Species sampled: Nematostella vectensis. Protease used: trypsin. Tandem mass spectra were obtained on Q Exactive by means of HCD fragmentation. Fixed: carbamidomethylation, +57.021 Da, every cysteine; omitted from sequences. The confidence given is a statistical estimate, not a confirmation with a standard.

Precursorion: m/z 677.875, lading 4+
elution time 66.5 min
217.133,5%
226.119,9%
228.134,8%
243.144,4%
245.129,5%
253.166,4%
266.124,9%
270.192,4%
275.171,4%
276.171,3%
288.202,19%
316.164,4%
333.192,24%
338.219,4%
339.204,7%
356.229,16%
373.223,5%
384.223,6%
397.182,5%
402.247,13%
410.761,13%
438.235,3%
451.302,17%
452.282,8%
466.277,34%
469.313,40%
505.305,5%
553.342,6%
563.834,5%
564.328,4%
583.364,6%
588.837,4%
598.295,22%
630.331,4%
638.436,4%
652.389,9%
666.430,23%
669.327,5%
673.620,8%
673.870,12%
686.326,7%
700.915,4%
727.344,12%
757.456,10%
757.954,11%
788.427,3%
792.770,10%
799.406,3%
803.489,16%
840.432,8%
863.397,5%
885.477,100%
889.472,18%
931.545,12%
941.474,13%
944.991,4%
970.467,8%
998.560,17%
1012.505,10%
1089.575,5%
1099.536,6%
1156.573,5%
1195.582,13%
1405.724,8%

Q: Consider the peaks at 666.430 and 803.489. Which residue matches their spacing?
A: The spacing comes out at 137.059. That corresponds to histidine (H), residue mass 137.059.

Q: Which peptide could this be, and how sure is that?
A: IRPSVIHQPFKPIPQGNLTHDWK
Conf.: 99%

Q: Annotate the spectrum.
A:
253.17 → b2-NH3
270.19 → b2
316.16 → y2-NH3
333.19 → y2
339.20 → int IPQ
373.22 → int PFK
397.18 → int PQGN
402.25 → b7^2
466.28 → b8^2
505.31 → b13^3
553.34 → b5
583.36 → int PFKPI
598.30 → y10^2
638.44 → a6
652.39 → b11^2
666.43 → b6
673.62 → prec-NH3^4
673.87 → prec-NH3^4 M+1
686.33 → y5
700.92 → b12^2
757.46 → b13^2
757.95 → b13^2 M+1
792.77 → b21^3
799.41 → y6
803.49 → b7
889.47 → y15^2
931.55 → b8
944.99 → y16-NH3^2
970.47 → y8
1195.58 → y10
1405.72 → y12

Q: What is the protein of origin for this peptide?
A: Homogentisate 1,2-dioxygenase (NEMVEDRAFT_v1g239778, A7RPG9), residues 62 to 84.

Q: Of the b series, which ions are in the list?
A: b2, b5, b6, b7, b8, b11, b12, b13 and b21.